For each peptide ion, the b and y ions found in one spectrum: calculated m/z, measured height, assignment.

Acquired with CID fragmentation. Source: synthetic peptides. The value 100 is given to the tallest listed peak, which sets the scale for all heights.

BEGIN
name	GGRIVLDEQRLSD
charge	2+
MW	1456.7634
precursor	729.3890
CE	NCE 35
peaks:
m/z 271.15 (3) "b3"
m/z 334.16 (2) "y3"
m/z 384.24 (1) "b4"
m/z 483.30 (6) "b5"
m/z 484.76 (2) "b9++"
m/z 488.24 (1) "y8++"
m/z 490.26 (2) "y4"
m/z 562.81 (13) "b10++"
m/z 594.32 (2) "y10++"
m/z 596.39 (22) "b6"
m/z 618.32 (21) "y5"
m/z 619.35 (10) "b11++"
m/z 662.87 (15) "b12++"
m/z 672.37 (15) "y11++"
m/z 700.88 (11) "y12++"
m/z 711.41 (100) "b7"
m/z 747.36 (37) "y6"
m/z 840.46 (22) "b8"
m/z 862.39 (7) "y7"
m/z 968.52 (4) "b9"
m/z 975.47 (8) "y8"
m/z 1074.54 (6) "y9"
m/z 1124.62 (1) "b10"
m/z 1187.63 (8) "y10"
END

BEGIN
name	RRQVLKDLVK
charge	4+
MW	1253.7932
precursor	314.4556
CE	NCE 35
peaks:
m/z 147.11 (16) "y1"
m/z 157.11 (4) "b2++"
m/z 180.14 (2) "y3++"
m/z 201.47 (12) "y5+++"
m/z 221.14 (7) "b3++"
m/z 237.65 (5) "y4++"
m/z 246.18 (20) "y2"
m/z 261.18 (4) "b6+++"
m/z 270.67 (23) "b4++"
m/z 299.52 (100) "b7+++"
m/z 301.70 (1) "y5++"
m/z 327.21 (28) "b5++"
m/z 337.21 (16) "b8+++"
m/z 358.24 (2) "y6++"
m/z 359.27 (35) "y3"
m/z 370.24 (16) "b9+++"
m/z 391.26 (70) "b6++"
m/z 407.77 (4) "y7++"
m/z 441.27 (4) "b3"
m/z 448.77 (15) "b7++"
m/z 474.29 (16) "y4"
m/z 505.32 (7) "b8++"
m/z 540.34 (2) "b4"
END

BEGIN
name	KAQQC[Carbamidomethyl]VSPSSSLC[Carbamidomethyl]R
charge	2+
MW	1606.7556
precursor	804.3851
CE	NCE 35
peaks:
m/z 328.20 (3) "b3"
m/z 335.15 (2) "y2"
m/z 403.69 (2) "y7++"
m/z 448.23 (3) "y3"
m/z 456.26 (2) "b4"
m/z 496.75 (1) "y9++"
m/z 535.27 (7) "y4"
m/z 576.76 (1) "y10++"
m/z 580.77 (2) "b11++"
m/z 616.29 (3) "b5"
m/z 622.30 (6) "y5"
m/z 704.82 (3) "y12++"
m/z 709.33 (5) "y6"
m/z 715.36 (18) "b6"
m/z 740.34 (23) "y13++"
m/z 806.38 (4) "y7"
m/z 893.41 (100) "y8"
m/z 986.47 (2) "b9"
m/z 992.48 (36) "y9"
m/z 1073.50 (3) "b10"
m/z 1152.51 (39) "y10"
m/z 1160.54 (2) "b11"
m/z 1273.62 (4) "b12"
m/z 1280.57 (19) "y11"
m/z 1408.63 (2) "y12"
m/z 1433.65 (3) "b13"
m/z 1479.67 (12) "y13"
END

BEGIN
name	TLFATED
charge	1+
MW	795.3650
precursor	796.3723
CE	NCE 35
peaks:
m/z 263.09 (3) "y2"
m/z 362.21 (17) "b3"
m/z 364.14 (14) "y3"
m/z 433.24 (33) "b4"
m/z 435.17 (17) "y4"
m/z 534.29 (41) "b5"
m/z 582.24 (97) "y5"
m/z 663.33 (100) "b6"
END

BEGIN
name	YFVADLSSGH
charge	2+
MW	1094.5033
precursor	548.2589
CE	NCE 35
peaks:
m/z 213.10 (1) "y2"
m/z 300.13 (6) "y3"
m/z 311.14 (62) "b2"
m/z 343.66 (2) "y7++"
m/z 387.16 (15) "y4"
m/z 393.19 (4) "y8++"
m/z 410.21 (26) "b3"
m/z 466.73 (2) "y9++"
m/z 481.24 (10) "b4"
m/z 500.25 (14) "y5"
m/z 596.27 (6) "b5"
m/z 615.27 (28) "y6"
m/z 686.31 (63) "y7"
m/z 709.36 (9) "b6"
m/z 785.38 (100) "y8"
m/z 796.39 (5) "b7"
m/z 883.42 (1) "b8"
m/z 932.45 (4) "y9"
m/z 940.44 (1) "b9"
END